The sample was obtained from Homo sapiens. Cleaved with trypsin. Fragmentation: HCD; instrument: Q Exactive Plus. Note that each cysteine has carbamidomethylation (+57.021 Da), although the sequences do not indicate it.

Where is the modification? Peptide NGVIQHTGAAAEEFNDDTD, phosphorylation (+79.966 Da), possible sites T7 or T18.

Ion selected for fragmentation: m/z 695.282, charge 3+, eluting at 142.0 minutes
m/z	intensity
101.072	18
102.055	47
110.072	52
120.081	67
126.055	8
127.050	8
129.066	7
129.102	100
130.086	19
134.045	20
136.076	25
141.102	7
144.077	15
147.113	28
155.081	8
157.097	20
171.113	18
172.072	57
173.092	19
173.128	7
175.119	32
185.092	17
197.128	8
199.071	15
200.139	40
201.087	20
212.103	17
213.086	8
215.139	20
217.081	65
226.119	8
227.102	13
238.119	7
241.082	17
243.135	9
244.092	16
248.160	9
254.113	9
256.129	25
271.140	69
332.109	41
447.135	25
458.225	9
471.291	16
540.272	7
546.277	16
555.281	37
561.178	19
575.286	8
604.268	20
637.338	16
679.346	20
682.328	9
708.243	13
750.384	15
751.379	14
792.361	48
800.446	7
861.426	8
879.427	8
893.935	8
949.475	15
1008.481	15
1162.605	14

The evidence from b12++ at 575.286 and b7 at 750.384 fits T18 and not T7. The modification is on T18: NGVIQHTGAAAEEFNDDT[Phospho]D.

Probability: 99%
Fragment annotation: 271.14 (b3); 120.08 (imm. F); 217.08 (y2-H3PO4); 172.07 (b2); 110.07 (imm. H); 102.06 (imm. E); 332.11 (y3-H3PO4); 447.14 (y4-H3PO4); 134.05 (y1); 561.18 (y5-H3PO4); 101.07 (imm. Q); 750.38 (b7); 144.08 (a2); 708.24 (y6-H3PO4); 254.11 (b3-NH3); 575.29 (b12++); 861.43 (b9-NH3)